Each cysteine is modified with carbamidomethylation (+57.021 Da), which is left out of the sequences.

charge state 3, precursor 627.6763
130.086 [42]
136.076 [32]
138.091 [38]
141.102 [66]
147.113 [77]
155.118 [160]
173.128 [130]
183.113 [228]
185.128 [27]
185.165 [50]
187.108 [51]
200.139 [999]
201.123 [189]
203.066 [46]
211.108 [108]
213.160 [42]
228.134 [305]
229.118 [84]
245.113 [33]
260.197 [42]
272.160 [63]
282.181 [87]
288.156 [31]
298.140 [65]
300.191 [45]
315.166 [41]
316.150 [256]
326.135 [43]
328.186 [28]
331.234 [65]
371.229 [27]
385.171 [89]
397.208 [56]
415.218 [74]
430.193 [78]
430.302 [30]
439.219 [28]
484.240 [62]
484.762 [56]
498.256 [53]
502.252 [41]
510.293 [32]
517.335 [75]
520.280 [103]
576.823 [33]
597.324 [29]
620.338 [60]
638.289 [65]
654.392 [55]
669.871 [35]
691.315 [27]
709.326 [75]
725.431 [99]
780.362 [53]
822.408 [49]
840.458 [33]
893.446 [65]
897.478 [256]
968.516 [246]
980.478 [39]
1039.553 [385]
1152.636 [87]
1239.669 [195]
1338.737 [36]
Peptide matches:
1. NLSDIVSIAAGDAHSVALK [99%]
Chemical formula: C81H137N23O28 | Error: +3.6 ppm | Matched intensity: 81% | Backbone bonds with an ion: 17 of 18 | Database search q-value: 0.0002 | From protein: Dockerin type 1 (Cthe_0258, A3DC18) | Order taken from the database: N1-L2
Fragment assignments: 200.139 = a2, 1039.553 = y11, 228.134 = b2, 897.478 = y9, 316.150 = LSD internal, 968.516 = y10, 183.113 = LS-H2O internal, 1239.669 = y13, 201.123 = LS internal, 173.128 = LS-CO internal, 211.108 = b2-NH3, 520.280 = y11^2, 725.431 = y7, 282.181 = IVS-H2O internal, 1152.636 = y12, 229.118 = DI internal, 430.193 = b4, 147.113 = y1, 517.335 = y5, 415.218 = SDIV internal, 331.234 = y3, 298.140 = b3-NH3, 272.160 = SIA internal, 620.338 = y13^2, 484.762 = y10^2, 654.392 = y6, 187.108 = VS internal, 185.165 = IV-CO internal, 203.066 = SD internal, 300.191 = IVS internal, 213.160 = IV internal, 130.086 = y1-NH3, 260.197 = y2, 315.166 = b3, 1338.737 = y14, 669.871 = y14^2, 576.823 = y12^2, 840.458 = y8, 430.302 = y4, 328.186 = DIV internal, 371.229 = VSIA internal, 185.128 = IA internal

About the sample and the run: Sample conditions: organism: SEM1b microbial consortium (Ruminiclostridium thermocellum, Coprothermobacter proteolyticus, Methanothermobacter thermautotrophicus and others); material: cells from culture; medium: spruce cellulose medium; time: 23 h. Peptides were generated by digestion with trypsin. How were the spectra acquired? On Q Exactive, using HCD.